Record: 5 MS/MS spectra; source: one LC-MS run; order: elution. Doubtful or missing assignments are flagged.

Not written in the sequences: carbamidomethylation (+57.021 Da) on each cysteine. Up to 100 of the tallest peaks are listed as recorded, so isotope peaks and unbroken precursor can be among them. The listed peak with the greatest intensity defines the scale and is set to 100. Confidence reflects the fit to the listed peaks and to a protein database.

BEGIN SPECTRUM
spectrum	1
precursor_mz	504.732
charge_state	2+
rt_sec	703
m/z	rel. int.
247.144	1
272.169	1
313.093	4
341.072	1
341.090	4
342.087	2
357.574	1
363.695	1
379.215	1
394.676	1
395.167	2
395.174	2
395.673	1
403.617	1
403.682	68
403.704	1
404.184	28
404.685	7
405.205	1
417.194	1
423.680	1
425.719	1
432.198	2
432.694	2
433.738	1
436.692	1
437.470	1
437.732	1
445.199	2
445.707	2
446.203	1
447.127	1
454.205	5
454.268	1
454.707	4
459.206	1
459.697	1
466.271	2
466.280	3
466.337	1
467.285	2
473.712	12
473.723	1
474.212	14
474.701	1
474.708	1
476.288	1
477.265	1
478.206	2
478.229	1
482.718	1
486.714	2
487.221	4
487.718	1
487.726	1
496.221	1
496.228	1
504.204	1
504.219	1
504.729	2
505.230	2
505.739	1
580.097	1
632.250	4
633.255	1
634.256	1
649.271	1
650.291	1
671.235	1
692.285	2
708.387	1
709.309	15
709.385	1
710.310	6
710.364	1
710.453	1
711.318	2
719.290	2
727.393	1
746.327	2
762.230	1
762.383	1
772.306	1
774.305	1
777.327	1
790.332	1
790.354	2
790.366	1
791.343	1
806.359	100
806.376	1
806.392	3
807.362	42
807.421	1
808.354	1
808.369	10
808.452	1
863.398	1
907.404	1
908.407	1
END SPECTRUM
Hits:
1. TTPY[Phospho]YKR - 0.80
2. TTPYY[Phospho]KR - 0.15
Neutral mass: 1007.449 Da
Peaks accounted for (top candidate):
internal-PY[Phospho]-28	313.093
internal-PY[Phospho]	341.090
y5-17^2	395.167
y5-17^2 iso1	395.673
y5^2	403.682
y5^2 iso1	404.184
y5^2 iso2	404.685
y6-18^2	445.199
y6^2	454.205
y6^2 iso1	454.707
y3	466.280
y3 iso1	467.285
precursor-17^2	496.221
precursor^2	504.729
precursor^2 iso1	505.230
internal-PY[Phospho]YK	632.250
internal-PY[Phospho]YK iso1	633.255
y4-17	692.285
y4	709.309
y4 iso1	710.310
y4 iso2	711.318
y5	806.359
y5 iso1	807.362
y5 iso2	808.369
y6	907.404
y6 iso1	908.407

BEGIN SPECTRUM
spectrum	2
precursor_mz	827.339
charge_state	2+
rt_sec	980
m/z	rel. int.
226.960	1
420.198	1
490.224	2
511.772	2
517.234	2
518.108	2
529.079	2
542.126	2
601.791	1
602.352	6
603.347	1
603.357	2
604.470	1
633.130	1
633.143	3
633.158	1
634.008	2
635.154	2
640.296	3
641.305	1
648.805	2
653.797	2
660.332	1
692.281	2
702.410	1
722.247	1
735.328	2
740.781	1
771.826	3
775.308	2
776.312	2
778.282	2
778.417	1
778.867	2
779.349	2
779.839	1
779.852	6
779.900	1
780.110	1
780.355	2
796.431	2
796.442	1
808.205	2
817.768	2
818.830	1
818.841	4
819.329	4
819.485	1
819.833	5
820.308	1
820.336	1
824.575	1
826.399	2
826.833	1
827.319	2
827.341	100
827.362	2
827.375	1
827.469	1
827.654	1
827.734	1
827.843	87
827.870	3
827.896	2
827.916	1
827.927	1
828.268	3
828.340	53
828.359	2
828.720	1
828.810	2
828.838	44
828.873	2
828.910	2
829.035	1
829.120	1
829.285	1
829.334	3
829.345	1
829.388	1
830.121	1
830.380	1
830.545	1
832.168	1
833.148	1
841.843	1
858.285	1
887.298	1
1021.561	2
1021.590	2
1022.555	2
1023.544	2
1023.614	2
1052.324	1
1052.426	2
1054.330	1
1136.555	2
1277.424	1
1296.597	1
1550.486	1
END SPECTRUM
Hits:
1. NY[Phospho]CDPQGHPSTGLK - 0.90
Mods: phosphorylation on Y2
Neutral mass: 1652.663 Da
Residues whose order the peaks leave open: N1-Y2, P5-Q6, G7-H8, P9-K14
Peaks accounted for:
internal-PQGH	420.198
b3	518.108
y6	602.352
y6 iso1	603.357
b4	633.143
y12-17^2	640.296
y12^2	648.805
y8-18	778.417
y8	796.431
precursor-17^2	818.830
precursor^2	827.341
y10	1021.561
b8	1052.324
y11	1136.555
y12	1296.597

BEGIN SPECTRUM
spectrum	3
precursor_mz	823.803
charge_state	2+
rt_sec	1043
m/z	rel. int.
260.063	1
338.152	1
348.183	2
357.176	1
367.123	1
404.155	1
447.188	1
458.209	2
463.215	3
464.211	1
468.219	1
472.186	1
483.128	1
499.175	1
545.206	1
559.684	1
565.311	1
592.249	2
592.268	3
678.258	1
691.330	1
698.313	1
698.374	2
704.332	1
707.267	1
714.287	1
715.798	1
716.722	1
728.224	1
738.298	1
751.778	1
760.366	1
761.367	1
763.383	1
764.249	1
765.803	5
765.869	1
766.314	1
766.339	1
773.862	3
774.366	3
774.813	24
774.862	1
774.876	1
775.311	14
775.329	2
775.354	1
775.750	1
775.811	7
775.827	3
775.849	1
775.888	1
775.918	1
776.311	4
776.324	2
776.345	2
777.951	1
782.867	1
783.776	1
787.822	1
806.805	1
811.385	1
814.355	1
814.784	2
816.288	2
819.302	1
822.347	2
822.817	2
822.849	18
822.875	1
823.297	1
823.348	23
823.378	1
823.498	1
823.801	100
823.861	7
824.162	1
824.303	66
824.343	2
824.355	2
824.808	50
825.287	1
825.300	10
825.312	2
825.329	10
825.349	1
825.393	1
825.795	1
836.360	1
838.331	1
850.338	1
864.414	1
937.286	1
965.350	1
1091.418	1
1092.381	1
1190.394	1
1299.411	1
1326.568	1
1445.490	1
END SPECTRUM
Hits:
1. CTVDGS[Phospho]PHELES[Phospho]R - 0.80
2. CT[Phospho]VDGSPHELES[Phospho]R - 0.05
Neutral mass: 1645.591 Da
Peaks accounted for (top candidate):
precursor-98^2	774.813
precursor-98^2 iso1	775.311
precursor-18^2	814.784
precursor^2	823.801
precursor^2 iso1	824.303
precursor^2 iso2	824.808
precursor^2 iso3	825.312
y6	850.338

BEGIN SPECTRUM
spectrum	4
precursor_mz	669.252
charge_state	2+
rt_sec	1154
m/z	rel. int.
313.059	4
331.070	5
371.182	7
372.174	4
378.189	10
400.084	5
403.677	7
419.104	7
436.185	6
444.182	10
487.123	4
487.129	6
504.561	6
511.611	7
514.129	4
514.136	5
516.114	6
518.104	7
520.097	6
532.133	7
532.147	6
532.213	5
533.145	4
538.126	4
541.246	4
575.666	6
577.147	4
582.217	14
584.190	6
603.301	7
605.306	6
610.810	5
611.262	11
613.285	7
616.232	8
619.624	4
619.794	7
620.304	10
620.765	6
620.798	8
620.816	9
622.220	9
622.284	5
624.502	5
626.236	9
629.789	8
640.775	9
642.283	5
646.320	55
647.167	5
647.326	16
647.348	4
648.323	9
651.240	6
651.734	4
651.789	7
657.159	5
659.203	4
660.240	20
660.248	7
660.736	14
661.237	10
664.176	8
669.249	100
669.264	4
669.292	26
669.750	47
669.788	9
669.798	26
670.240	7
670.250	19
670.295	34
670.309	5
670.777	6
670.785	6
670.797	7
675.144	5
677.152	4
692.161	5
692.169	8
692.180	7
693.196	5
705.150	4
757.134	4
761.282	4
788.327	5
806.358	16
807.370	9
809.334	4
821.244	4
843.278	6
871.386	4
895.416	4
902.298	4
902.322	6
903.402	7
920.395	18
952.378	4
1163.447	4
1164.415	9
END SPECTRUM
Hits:
1. SSY[Phospho]NCPLCEK - 0.98
Mods: phosphorylation on Y3
Neutral mass: 1336.489 Da
Residues whose order the peaks leave open: P6-L7, C8-K10
Peaks accounted for:
b3-18	400.084
y6^2	403.677
y3	436.185
b4-18	514.136
b4	532.147
y8^2	582.217
y5	646.320
y5 iso1	647.326
precursor-18^2	660.240
a5	664.176
precursor^2	669.249
precursor^2 iso1	669.750
b5-17	675.144
b5	692.180
y6-18	788.327
y6	806.358
b7	902.298
y7	920.395
y8	1163.447

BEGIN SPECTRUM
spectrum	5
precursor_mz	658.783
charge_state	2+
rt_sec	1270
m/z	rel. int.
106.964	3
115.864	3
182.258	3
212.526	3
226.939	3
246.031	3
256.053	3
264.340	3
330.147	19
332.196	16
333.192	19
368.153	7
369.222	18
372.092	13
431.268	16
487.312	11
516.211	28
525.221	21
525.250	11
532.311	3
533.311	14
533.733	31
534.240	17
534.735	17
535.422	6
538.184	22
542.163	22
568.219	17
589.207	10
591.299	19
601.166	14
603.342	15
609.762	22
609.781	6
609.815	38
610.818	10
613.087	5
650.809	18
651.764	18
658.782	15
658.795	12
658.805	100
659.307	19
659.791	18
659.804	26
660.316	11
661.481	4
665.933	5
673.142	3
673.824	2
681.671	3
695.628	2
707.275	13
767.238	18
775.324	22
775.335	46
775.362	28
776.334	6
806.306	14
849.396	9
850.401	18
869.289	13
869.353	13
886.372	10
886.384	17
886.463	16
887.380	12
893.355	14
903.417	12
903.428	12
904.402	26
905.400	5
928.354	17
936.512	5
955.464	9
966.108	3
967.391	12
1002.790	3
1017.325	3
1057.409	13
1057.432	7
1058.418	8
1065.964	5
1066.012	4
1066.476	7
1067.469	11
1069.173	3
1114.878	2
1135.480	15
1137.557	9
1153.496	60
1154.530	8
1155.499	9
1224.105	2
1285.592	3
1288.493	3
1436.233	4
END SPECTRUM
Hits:
1. YSYQY[Phospho]TVANK - 0.99
Mods: phosphorylation on Y5
Neutral mass: 1315.551 Da
Residues whose order the peaks leave open: A8-K10
Peaks accounted for:
y3	332.196
y4	431.268
y8-17^2	525.221
y5	532.311
y8^2	533.733
y8^2 iso1	534.240
precursor-98^2	609.781
precursor^2	658.782
b5-18	767.238
y6	775.335
y6 iso1	776.334
b6-17	869.289
y7-17	886.372
y7	903.417
y9-18	1135.480
y9	1153.496

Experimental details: Material from Homo sapiens was analysed. Peptides were produced with trypsin as the protease.